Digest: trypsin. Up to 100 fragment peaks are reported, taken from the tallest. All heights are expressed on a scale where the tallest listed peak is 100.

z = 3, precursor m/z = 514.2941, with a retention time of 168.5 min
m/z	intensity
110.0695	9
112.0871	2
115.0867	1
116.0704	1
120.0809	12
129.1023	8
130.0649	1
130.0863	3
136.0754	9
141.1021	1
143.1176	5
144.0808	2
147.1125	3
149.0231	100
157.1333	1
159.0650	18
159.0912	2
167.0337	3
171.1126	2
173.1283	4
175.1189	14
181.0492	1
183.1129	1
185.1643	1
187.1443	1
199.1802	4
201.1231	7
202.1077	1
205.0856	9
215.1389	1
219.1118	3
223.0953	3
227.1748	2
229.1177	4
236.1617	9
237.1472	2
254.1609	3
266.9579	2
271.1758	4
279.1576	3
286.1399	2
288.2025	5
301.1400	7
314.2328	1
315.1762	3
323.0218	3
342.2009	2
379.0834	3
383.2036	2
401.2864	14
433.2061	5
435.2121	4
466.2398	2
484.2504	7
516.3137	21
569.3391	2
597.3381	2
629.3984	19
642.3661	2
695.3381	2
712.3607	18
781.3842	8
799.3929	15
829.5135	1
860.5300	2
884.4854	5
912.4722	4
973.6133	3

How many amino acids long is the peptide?
The peptide has 13 residues.

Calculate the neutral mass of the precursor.
Using (m/z − 1.00728) × 3, the mass is 1539.860 Da.

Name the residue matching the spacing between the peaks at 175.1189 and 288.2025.
A residue mass of 113.0841, that of leucine or isoleucine (L/I), matches the observed gap of 113.0836.

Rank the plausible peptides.
RPETLDSLLDLLR
Match confidence: near certain

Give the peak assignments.
112.09: imm. R-NH3
175.12: y(1)
254.16: b(2)
271.18: y(2)-NH3
288.20: y(2)
342.20: LLD internal
383.20: b(3)
401.29: y(3)
466.24: b(4)-H2O
484.25: b(4)
516.31: y(4)
569.34: a(5)
597.34: b(5)
629.40: y(5)
695.34: b(6)-NH3
712.36: b(6)
781.38: b(7)-H2O
799.39: b(7)
829.51: y(7)
884.49: a(8)
912.47: b(8)

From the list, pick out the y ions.
y1, y2, y3, y4, y5 and y7.

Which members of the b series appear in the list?
b2, b3, b4, b5, b6, b7 and b8.